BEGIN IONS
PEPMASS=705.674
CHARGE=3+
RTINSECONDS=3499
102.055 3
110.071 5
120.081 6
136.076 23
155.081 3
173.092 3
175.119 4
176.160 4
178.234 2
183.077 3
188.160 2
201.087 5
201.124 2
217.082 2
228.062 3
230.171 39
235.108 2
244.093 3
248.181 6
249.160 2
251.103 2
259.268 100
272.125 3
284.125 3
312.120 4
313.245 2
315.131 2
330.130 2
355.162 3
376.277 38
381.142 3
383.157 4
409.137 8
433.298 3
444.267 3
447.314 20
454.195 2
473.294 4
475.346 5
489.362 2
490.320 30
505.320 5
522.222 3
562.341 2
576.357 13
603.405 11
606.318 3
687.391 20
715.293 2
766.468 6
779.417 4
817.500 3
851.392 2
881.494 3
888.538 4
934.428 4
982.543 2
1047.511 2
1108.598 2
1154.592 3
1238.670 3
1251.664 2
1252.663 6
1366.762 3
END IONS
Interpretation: EAEAAGADFVGDTDYINK(tmt)
Confidence: secure, 99%
Could also be: none found
Calculated mass: 2114.0007 Da | Matched intensity: 42% | Bond coverage: 10 of 17 | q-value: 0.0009 | Protein: Large ribosomal subunit protein uL1 (rplA, Q06797) | Protein's organism: Bacillus subtilis | Stretches of unproven order: E1-A2, A4-D8, F9-V10, G11-D12
Peak annotations: 102.06 = a1, 120.08 = F immonium, 136.08 = Y immonium, 173.09 = a2, 183.08 = b2-H2O, 201.09 = b2, 230.17 = whole tag, 244.09 = int GAD, 272.13 = int AEA, 312.12 = b3-H2O, 315.13 = int AGAD, 330.13 = b3, 376.28 = y1, 383.16 = b4-H2O, 454.20 = b5-H2O, 473.29 = y2-NH3, 490.32 = y2, 603.41 = y3, 715.29 = b8, 766.47 = y4, 881.49 = y5, 982.54 = y6, 1154.59 = y8

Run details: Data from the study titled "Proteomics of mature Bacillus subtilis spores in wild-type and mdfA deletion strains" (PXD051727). Source species: Bacillus subtilis PY79. Sample conditions: strain: PY79; material: mature spores; extract: high pH reversed-phase peptide fraction; fraction: 1. Enzyme: trypsin. For these measurements the instrument was Orbitrap Fusion.